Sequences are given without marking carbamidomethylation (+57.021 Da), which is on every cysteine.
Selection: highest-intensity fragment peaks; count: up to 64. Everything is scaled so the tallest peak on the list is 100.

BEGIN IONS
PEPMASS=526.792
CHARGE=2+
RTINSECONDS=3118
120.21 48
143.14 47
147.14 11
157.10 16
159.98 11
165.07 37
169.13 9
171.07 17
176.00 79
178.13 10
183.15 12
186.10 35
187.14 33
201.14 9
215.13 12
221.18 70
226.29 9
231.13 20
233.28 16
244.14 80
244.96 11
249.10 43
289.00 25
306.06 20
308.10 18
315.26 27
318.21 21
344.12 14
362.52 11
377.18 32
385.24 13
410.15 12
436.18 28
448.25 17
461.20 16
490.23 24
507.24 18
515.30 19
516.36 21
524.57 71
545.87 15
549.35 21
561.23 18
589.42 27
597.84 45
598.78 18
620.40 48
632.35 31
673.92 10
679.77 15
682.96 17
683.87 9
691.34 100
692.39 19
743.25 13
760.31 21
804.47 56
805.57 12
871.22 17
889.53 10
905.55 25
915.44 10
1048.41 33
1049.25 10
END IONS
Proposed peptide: FTIAAYAAPK, probability 0.99
Molecular formula: C51H77N11O13
Calculated monoisotopic mass: 1051.5702 Da
Share of listed intensity explained: 33%
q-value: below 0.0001
Peak annotations: 147.14: y1+; 244.14: y2+; 315.26: y3+; 549.35: y5+; 620.40: y6+; 691.34: y7+; 804.47: y8+; 905.55: y9+; 249.10: b2+; 231.13: b2-H2O+; 344.12: b3-H2O+; 221.18: a2+; 692.39: y7+ isotope; 805.57: y8+ isotope

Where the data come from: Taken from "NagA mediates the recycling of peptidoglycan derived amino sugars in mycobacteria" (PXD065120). Sampled organism(s): Mycolicibacterium smegmatis. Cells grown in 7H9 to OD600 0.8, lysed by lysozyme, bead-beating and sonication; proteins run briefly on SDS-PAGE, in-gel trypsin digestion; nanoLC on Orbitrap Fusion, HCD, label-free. Experimental condition: material: whole cells; medium: Middlebrook 7H9; time: mid-exponential phase (OD600 0.8); genotype: wild type. The protease here was trypsin. Analysis was carried out on Orbitrap Fusion. Fragments were measured at unit resolution, so match them within 0.5 m/z.